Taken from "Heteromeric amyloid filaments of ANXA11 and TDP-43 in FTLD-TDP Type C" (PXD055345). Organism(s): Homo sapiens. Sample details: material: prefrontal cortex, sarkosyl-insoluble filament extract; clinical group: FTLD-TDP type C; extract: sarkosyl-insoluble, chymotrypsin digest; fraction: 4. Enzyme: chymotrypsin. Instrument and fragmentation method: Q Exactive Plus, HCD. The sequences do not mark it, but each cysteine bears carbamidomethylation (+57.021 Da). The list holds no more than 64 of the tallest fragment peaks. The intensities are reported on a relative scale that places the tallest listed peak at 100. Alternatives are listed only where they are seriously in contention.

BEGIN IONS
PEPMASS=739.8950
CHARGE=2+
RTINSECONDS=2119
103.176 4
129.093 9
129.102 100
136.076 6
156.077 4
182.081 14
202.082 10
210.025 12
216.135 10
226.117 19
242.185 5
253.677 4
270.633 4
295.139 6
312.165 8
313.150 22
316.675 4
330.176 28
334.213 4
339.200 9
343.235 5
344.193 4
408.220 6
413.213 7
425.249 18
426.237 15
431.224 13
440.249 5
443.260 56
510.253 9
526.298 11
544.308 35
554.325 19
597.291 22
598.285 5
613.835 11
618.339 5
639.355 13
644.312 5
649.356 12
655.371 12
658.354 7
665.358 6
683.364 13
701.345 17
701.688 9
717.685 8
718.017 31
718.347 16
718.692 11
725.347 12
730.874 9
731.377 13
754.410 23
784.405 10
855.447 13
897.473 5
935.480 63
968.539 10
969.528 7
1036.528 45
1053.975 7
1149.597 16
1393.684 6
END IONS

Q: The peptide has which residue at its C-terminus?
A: That is tyrosine (Y).

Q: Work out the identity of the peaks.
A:
y1+ +Y 182.081
y4+ +KEA 510.253
y5+ +S 597.291
y6+ +Q 725.347
y8+ +PI 935.480
y9+ +T 1036.528
y10+ +I 1149.597
y11++ +K 639.355
b2+ +SN 202.082
b3+ +K 330.176
b4+ +I 443.260
b5+ +T 544.308
b9+ 969.528
b11++ +KE 613.835
b12++ +A 649.356
b3-H2O+ 312.165
b3-NH3+ 313.150
b4-H2O+ 425.249
b4-NH3+ 426.237
b5-H2O+ 526.298
prec-NH3++ 731.377
internal SK 216.135
internal KI 242.185
internal PIQ 339.200
internal KIT 343.235
internal QSK 344.193
internal TPIQ 440.249
internal PIQSK 554.325
imm Y 136.076

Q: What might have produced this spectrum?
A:
1) SNKITPIQSKEAY (99%)

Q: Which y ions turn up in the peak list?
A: y1, y4, y5, y6, y8, y9, y10 and y11.